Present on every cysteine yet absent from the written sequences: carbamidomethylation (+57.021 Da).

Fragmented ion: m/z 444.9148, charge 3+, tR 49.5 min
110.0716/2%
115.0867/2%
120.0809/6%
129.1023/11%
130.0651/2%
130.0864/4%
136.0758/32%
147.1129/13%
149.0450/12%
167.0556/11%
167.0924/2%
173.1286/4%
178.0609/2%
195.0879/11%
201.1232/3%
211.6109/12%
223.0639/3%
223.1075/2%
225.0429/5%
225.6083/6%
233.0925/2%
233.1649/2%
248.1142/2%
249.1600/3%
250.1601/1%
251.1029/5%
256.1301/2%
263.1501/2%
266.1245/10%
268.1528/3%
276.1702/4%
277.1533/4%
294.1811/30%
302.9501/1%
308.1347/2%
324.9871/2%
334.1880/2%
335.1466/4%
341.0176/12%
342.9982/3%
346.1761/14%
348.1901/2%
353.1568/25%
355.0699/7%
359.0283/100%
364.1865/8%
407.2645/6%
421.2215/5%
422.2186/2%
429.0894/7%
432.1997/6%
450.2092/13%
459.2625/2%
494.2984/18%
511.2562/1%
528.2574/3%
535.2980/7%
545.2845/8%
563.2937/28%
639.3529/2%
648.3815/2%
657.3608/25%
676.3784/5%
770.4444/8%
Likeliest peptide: GHASPLIYSIFK (0.99)
Mods: none
Formula: C64H97N15O16
Precursor error: -0.9 ppm
Bond coverage: 10 of 11
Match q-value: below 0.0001
Source protein: Transketolase (TK) (tktB, Q0RP63)
Taxon: Frankia alni
Precursor neutral mass: 1331.723 Da
Residues whose order the peaks leave open: G1-H2
Matched peaks:
110.0716: imm. H
120.0809: imm. F
129.1023: y1-18
130.0864: y1-17
136.0758: imm. Y
147.1129: y1
167.0924: a2
173.1286: int. SI-28
195.0879: b2
201.1232: int. SI
223.1075: int. YS-28
225.6083: b5^2+
233.0925: int. YS-18
248.1142: b3-18
251.1029: int. YS
256.1301: int. ASP
266.1245: b3
276.1702: y2-18
277.1533: y2-17
294.1811: y2
335.1466: b4-18
346.1761: int. IYS-18
348.1901: int. SIF
353.1568: b4
364.1865: int. IYS
407.2645: y3
432.1997: b5-18
450.2092: b5
494.2984: y4
511.2562: int. YSIF
535.2980: a6
545.2845: b6-18
563.2937: b6
639.3529: y5-18
648.3815: a7
657.3608: y5
676.3784: b7
770.4444: y6

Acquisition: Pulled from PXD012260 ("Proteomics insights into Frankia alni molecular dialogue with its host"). Material from Frankia alni ACN14a was analysed. Sample details: strain: ACN14a. Digestion protease: trypsin. Instrument of acquisition: Q Exactive.